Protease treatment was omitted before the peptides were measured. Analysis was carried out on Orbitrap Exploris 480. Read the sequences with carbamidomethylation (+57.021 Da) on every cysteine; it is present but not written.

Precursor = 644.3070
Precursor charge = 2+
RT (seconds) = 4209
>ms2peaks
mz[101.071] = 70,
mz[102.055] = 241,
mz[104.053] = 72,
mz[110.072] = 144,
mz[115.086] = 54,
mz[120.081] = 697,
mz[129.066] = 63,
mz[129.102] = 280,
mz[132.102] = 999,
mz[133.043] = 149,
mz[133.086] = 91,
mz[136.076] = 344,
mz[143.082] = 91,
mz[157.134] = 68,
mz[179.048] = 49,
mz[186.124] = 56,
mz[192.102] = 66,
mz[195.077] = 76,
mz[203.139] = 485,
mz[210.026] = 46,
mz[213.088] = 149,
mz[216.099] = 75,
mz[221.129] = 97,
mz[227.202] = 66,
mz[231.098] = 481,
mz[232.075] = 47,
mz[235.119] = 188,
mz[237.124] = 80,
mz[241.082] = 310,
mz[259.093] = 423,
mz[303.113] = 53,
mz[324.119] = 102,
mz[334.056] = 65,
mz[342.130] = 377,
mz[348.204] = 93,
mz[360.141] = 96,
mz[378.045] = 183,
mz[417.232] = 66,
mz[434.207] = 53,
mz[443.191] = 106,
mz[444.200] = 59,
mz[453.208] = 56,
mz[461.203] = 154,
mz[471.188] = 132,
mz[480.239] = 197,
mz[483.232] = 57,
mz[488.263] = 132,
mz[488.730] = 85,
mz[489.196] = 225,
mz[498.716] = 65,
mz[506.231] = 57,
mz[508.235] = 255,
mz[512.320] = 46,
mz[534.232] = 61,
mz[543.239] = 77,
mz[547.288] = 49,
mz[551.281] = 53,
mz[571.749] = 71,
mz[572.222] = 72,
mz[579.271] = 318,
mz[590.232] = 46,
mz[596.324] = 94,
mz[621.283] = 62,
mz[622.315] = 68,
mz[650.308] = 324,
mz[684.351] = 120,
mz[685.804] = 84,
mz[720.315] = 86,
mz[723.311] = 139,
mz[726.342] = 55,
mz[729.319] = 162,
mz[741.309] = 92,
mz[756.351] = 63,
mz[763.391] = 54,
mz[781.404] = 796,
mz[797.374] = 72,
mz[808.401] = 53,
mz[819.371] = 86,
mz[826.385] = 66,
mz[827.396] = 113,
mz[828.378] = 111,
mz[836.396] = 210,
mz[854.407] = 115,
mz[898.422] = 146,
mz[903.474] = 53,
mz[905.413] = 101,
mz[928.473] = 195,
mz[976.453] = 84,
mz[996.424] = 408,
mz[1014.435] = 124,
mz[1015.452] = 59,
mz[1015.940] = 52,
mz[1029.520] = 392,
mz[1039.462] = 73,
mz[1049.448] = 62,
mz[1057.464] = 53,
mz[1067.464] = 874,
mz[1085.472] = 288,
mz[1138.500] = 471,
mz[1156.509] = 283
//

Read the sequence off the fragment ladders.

The precursor at m/z 644.3070, charge 2+, has a neutral mass of 1286.599 Da.

Take water plus a proton (19.018) as the start and read the y series from the C-terminus:
y1 132.102: +113.084 = L/I
y2 203.139: +71.037 = A
y4 434.207: +231.068 = a gap consistent with A + C(+57.02)
y5 547.288: +113.081 = L/I
y6 684.351: +137.063 = H
y7 781.404: +97.053 = P
y8 928.473: +147.069 = F
y9 1029.520: +101.047 = T
Last y ion to whole peptide (MH+): 258.09 = perhaps E + E

b ladder, read from the N-terminal end, beginning with a proton (1.007):
b2 259.093: +258.086 = perhaps E + E
b3 360.141: +101.048 = T
b? 854.407: +494.266 = a gap of unknown composition
b? 1014.435: +160.028 = C(+57.02)
b? 1085.472: +71.037 = A
b? 1156.509: +71.037 = A
Subtract the last b ion from the whole peptide (MH+, less water): 113.09 = L/I

These singly charged ions give only part of the sequence: <258.086>TFPHLCAAL. L stands for leucine or isoleucine, which have the same mass.

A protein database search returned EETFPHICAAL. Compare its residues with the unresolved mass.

Gap 258.086 -> EE (258.085)
Peptide mass: 1286.597 Da (calculated).

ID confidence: 99%
Peak labels: 132.102 (y1), 1067.464 (b9-H2O), 781.404 (y7), 120.081 (imm(F)), 203.139 (y2), 231.098 (a2), 1138.500 (b10-H2O), 259.093 (b2), 996.424 (b8-H2O), 1029.520 (y9), 342.130 (b3-H2O), 650.308 (int PHICAA), 579.271 (int PHICA), 241.082 (b2-H2O), 1085.472 (b9), 1156.509 (b10), 508.235 (int PHIC), 102.055 (a1), 489.196 (b4-H2O), 836.396 (b7-H2O), 928.473 (y8), 235.119 (int PH), 133.043 (imm(C(cam))), 110.072 (imm(H)), 723.311 (b6-H2O), 1014.435 (b8), 684.351 (y6), 854.407 (b7), 360.141 (b3), 348.204 (int PHI), 143.082 (int AA), 543.239 (b9^2), 498.716 (b8-H2O^2), 534.232 (b9-H2O^2), 483.232 (int TFPH), 115.086 (int AA-CO), 303.113 (int CAA), 434.207 (y4), 547.288 (y5), 232.075 (int CA)